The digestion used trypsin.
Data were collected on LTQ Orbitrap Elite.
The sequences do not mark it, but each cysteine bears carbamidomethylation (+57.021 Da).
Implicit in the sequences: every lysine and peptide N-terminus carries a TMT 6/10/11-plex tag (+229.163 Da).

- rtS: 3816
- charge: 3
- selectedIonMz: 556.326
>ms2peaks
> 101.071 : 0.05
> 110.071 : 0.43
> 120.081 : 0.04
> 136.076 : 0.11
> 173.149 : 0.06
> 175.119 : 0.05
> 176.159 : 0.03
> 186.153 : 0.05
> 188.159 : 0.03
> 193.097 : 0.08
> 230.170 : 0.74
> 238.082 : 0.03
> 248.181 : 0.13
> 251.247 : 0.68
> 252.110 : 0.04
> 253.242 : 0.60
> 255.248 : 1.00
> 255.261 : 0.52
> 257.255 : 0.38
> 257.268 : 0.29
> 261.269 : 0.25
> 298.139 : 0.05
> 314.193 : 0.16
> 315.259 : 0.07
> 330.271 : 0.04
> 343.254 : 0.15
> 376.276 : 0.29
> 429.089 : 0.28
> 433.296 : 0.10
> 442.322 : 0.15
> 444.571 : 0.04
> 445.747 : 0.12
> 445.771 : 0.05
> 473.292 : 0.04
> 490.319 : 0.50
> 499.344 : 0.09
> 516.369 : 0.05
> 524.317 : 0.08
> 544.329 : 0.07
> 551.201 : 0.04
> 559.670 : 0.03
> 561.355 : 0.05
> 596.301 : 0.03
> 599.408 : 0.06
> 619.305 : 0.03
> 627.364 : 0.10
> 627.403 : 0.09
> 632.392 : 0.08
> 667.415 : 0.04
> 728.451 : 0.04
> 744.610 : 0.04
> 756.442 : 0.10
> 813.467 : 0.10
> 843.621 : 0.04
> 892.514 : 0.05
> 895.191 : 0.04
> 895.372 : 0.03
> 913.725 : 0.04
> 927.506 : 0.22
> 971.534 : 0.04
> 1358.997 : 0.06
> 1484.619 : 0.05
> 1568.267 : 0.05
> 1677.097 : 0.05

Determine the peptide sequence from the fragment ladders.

A neutral mass of 1665.956 Da follows from the precursor at m/z 556.326 with charge 3+.

b series, N-terminal end first, starting from the mass of a proton (1.007):
b1 343.254: +342.247 = L/I with the terminal +229.16
b2 442.322: +99.068 = V
b3 499.344: +57.022 = G
b4 627.403: +128.059 = Q
b5 756.442: +129.039 = E
b6 813.467: +57.025 = G
b7 927.506: +114.039 = N
MH+ - H2O - last b ion: 721.45 = a gap of unknown composition

Combined: LVGQEGN(721.45 Da). These steps give only the mass of each gap. I and L are not distinguished.

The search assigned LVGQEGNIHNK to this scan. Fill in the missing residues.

- IHNK[TMT6plex]: calculated 721.444, observed 721.45
Its calculated mass is 1665.957 Da, and the precursor gives 1665.956.

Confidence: 99%
Assignments: immonium Q (101.07) | immonium H (110.07) | cleaved tag (230.17) | y_3++ (314.19) | a_1 (315.26) | b_1 (343.25) | y_1 (376.28) | b_2 (442.32) | y_2-NH3 (473.29) | y_2 (490.32) | b_3 (499.34) | a_4 (599.41) | b_4 (627.40) | a_5 (728.45) | b_5 (756.44) | b_6 (813.47) | b_7 (927.51)